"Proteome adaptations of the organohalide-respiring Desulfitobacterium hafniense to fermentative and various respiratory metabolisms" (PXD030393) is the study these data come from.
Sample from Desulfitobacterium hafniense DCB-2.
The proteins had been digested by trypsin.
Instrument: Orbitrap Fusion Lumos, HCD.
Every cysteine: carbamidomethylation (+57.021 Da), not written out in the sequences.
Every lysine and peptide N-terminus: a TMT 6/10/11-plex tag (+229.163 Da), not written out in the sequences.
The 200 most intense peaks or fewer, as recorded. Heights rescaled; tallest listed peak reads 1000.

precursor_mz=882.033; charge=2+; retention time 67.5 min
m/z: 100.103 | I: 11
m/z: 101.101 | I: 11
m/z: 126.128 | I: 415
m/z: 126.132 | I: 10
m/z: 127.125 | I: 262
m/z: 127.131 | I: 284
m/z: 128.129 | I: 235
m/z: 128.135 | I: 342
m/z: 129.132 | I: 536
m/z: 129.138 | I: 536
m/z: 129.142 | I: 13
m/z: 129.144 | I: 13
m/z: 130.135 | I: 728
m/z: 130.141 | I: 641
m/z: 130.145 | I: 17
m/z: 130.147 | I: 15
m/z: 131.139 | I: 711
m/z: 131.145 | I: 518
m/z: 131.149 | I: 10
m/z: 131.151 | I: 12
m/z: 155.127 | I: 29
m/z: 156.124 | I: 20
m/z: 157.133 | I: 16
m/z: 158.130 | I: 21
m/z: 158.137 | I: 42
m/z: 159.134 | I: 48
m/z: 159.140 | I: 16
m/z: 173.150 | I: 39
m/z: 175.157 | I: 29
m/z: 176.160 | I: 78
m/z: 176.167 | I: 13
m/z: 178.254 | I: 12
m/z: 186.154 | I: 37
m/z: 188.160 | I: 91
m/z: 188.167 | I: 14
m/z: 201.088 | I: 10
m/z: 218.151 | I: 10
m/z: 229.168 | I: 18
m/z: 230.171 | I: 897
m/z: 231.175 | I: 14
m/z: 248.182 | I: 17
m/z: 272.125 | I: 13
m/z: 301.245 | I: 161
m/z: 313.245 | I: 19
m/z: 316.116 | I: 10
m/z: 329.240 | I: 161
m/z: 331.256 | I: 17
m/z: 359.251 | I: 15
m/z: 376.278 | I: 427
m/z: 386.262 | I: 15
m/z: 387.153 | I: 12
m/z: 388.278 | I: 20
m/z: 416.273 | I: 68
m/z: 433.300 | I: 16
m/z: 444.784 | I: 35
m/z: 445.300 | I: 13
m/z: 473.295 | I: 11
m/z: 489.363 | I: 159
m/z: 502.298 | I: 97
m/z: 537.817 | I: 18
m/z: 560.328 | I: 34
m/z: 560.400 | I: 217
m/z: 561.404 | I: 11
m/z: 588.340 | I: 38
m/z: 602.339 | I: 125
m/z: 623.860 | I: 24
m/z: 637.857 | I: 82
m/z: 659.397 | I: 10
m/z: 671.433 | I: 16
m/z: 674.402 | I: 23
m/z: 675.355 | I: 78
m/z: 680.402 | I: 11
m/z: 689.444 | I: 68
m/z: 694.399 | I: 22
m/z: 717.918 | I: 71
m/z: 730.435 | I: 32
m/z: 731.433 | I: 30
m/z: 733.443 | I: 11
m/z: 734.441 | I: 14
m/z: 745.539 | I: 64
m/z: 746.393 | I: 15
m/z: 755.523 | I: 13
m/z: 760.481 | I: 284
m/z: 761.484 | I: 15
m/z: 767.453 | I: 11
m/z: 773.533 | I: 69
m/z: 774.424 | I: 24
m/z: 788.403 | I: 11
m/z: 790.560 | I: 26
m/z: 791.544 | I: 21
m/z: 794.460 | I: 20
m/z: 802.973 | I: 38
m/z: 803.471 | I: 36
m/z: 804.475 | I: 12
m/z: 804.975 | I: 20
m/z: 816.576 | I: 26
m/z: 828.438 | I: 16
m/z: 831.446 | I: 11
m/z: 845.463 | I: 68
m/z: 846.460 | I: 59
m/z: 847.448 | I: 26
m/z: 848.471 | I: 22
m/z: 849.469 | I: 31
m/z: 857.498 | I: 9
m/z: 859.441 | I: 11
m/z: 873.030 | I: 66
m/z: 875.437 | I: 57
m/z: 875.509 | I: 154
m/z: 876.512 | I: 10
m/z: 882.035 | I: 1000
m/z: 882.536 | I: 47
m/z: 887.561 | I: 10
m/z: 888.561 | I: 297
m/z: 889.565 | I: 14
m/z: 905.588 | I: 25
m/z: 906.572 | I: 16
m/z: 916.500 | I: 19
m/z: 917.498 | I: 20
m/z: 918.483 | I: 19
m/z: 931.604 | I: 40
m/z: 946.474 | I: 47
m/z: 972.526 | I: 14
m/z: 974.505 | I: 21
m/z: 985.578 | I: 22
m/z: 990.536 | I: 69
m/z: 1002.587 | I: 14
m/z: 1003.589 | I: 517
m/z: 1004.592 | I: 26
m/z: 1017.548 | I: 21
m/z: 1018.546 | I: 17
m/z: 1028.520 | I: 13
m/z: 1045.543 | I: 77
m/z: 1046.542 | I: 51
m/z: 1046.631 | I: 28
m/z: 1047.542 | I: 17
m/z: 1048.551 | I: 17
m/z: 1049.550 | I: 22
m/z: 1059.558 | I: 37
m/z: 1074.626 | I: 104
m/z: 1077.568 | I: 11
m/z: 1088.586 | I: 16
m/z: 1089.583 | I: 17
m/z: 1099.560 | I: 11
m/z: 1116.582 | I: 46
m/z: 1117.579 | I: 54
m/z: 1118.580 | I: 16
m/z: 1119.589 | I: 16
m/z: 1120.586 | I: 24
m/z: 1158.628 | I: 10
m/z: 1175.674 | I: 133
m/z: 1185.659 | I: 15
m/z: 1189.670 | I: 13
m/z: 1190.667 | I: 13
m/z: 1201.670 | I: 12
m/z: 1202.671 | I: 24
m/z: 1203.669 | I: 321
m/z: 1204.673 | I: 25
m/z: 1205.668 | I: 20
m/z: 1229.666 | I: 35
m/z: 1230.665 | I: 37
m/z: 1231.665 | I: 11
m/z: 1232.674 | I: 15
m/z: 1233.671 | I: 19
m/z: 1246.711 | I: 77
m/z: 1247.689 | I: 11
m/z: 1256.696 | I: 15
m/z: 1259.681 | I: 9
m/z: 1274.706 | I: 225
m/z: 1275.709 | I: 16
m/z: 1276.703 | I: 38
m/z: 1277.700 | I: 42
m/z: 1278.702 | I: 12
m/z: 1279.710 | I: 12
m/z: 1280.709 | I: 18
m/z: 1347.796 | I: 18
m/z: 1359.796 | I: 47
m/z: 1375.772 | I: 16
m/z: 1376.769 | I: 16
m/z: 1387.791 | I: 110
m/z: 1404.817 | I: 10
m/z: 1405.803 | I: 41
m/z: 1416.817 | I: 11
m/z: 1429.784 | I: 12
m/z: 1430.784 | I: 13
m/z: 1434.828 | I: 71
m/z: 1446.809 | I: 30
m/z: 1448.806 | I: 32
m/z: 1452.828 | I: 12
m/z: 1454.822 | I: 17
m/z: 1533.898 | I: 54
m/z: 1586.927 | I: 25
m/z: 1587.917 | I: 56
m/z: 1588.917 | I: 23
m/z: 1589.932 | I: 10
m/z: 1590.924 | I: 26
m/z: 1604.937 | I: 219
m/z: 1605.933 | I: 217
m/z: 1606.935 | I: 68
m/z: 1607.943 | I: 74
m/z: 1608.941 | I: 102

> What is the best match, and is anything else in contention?
VSKDDAEAIK, very high, 99%

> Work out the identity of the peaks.
126.128 → reporter
126.132 → reporter
127.125 → reporter
127.131 → reporter
128.129 → reporter
128.135 → reporter
129.132 → reporter
129.138 → reporter
129.142 → reporter
129.144 → reporter
130.135 → reporter
130.141 → reporter
130.145 → reporter
130.147 → reporter
131.139 → reporter
131.145 → reporter
131.149 → reporter
131.151 → reporter
201.088 → internal-AE
230.171 → tag ion
231.175 → tag ion 13C
272.125 → internal-AEA
301.245 → a(1)
316.116 → internal-DAE
329.240 → b(1)
359.251 → y(1)-NH3
376.278 → y(1)
387.153 → internal-DAEA
388.278 → a(2)
416.273 → b(2)
445.300 → internal-SK
473.295 → internal-KD
489.363 → y(2)
502.298 → b(5)(2+)
537.817 → b(6)(2+)
560.328 → internal-SKD
560.400 → y(3)
561.404 → y(3) 13C
602.339 → b(7)(2+)
637.857 → b(8)(2+)
671.433 → y(4)-H2O
674.402 → y(8)(2+)
675.355 → internal-SKDD
689.444 → y(4)
694.399 → b(9)(2+)
717.918 → y(9)(2+)
745.539 → a(3)
755.523 → b(3)-H2O
760.481 → y(5)
761.484 → y(5) 13C
773.533 → b(3)
857.498 → y(6)-H2O
873.030 → precursor-H2O(2+)
875.509 → y(6)
876.512 → y(6) 13C
882.035 → precursor(2+)
882.536 → precursor(2+) 13C
888.561 → b(4)
889.565 → b(4) 13C
972.526 → y(7)-H2O
985.578 → b(5)-H2O
990.536 → y(7)
1003.589 → b(5)
1004.592 → b(5) 13C
1046.631 → a(6)
1074.626 → b(6)
1175.674 → a(7)
1185.659 → b(7)-H2O
1203.669 → b(7)
1204.673 → b(7) 13C
1205.668 → b(7) 13C2
1246.711 → a(8)
1256.696 → b(8)-H2O
1274.706 → b(8)
1275.709 → b(8) 13C
1347.796 → y(8)
1359.796 → a(9)
1387.791 → b(9)
1416.817 → y(9)-H2O
1434.828 → y(9)

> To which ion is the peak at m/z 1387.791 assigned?
The peak at m/z 1387.791 comes from b(9), that is, the first 9 residues (VSKDDAEAI), charge 1+.